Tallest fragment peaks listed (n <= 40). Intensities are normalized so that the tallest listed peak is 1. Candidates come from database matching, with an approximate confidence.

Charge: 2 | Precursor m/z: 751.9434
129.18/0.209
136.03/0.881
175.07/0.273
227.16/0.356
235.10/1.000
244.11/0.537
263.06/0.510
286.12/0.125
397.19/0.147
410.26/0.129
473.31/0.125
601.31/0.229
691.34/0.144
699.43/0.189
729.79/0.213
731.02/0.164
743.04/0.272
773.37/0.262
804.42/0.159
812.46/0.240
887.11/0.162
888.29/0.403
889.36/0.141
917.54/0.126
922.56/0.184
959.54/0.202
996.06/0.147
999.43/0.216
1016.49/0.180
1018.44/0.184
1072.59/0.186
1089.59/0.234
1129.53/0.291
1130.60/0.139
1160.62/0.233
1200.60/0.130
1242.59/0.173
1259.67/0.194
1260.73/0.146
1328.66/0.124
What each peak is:
y1 175.07
y5 691.34
y6 804.42
y7 917.54
y8 1018.44
y9 1089.59
y10 1160.62
y11 1259.67
b2 244.11
b7 699.43
b8 812.46
b9 959.54
b10 1072.59
b11 1200.60
b12 1328.66
y2-17 286.12
y11-17 1242.59
b2-17 227.16
b4-17 397.19
precursor-18(2+) 743.04
y11+i 1260.73
Suggested sequence: SRVAATILFLQQR, probability 99%
Mods: none
Molecular formula: C67H115N21O18
Monoisotopic mass: 1501.8729 Da
Precursor mass error: -0.4 ppm
Backbone bonds with an ion: 11 of 12
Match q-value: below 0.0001

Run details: The proteins were cleaved with trypsin. Peptides were fragmented with HCD and the spectra were recorded on Orbitrap Fusion. The fragment scans are low resolution (about ±0.5 m/z).